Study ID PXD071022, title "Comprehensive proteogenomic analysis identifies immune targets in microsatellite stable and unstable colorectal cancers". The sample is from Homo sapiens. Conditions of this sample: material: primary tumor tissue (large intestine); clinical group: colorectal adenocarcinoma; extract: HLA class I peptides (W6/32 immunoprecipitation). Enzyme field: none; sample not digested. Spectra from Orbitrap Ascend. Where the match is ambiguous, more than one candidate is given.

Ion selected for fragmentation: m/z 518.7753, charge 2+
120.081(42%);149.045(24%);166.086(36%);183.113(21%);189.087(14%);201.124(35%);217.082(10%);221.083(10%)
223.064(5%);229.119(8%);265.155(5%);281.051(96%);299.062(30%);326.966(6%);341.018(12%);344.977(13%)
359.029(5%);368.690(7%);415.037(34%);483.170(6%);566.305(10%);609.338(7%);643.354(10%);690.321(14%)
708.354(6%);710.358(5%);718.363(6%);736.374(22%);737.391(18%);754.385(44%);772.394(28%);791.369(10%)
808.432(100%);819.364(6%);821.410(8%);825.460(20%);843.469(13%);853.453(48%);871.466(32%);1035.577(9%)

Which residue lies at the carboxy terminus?
That is phenylalanine (F).

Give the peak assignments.
y1 +F at 166.086, y2 +V at 265.155, y5 +RST at 609.338, y6 +Q at 737.391, y7 +A at 808.432, b2 +EV at 229.119, b7 at 772.394, b8 +V at 871.466, b5-H2O at 566.305, b7-H2O at 754.385, b8-H2O at 853.453, a2 at 201.124, a8 at 843.469, int(ST) at 189.087, imm. F at 120.081

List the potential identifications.
EVAQRSTVF
Confidence in the match: 99%

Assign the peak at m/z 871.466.
The peak at m/z 871.466 is the ion b8, which here means the first 8 residues (EVAQRSTV), charge 1+.

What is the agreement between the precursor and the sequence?
The calculated m/z comes out at 518.7747, for an error of +1.1 ppm.